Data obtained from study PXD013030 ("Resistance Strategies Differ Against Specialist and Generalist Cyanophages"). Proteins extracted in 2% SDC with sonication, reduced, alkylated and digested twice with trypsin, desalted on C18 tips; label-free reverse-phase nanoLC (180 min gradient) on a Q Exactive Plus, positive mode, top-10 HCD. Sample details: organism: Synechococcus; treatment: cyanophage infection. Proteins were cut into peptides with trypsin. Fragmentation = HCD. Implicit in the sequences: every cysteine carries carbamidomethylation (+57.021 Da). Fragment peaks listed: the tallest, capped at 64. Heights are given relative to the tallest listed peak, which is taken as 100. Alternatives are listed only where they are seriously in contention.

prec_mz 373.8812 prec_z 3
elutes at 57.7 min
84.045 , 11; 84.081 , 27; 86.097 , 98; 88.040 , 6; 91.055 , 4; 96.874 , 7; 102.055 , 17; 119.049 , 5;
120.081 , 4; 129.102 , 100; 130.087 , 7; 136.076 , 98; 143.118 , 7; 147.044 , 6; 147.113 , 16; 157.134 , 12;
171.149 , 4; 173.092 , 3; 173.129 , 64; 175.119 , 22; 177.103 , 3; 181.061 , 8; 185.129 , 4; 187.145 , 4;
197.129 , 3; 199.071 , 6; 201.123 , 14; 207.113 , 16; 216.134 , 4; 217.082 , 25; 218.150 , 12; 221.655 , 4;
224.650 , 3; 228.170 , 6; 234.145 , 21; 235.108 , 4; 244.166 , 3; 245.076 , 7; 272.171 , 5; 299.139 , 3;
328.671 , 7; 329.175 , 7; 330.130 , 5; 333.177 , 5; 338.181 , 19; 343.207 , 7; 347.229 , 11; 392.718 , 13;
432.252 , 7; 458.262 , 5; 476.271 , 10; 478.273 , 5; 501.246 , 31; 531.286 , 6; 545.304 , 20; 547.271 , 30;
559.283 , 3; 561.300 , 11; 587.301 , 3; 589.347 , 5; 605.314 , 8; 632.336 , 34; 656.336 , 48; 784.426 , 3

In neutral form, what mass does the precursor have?
First m/z − 1.00728, then × 3: 1118.622 Da.

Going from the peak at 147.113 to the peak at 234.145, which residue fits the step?
Subtraction gives 87.032, which matches the residue mass of serine (S) (87.032).

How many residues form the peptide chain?
Residues: 10.

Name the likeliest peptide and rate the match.
LKTATEELSK
How sure: 99%

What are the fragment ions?
84.045: immonium E-18 | 84.081: immonium K-17 | 86.097: immonium L/I | 102.055: immonium E | 129.102: y1-18 | 130.087: y1-17 | 147.113: y1 | 216.134: y2-18 | 234.145: y2 | 347.229: y3 | 458.262: y4-18 | 476.271: y4 | 587.301: y5-18 | 605.314: y5

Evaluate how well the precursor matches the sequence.
Theory gives m/z 373.8800; the error is then +3.1 ppm.

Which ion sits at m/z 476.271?
Ion y4 is the peak at m/z 476.271: the last 4 residues (ELSK), charge 1+.

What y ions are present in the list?
y1, y2, y3, y4 and y5.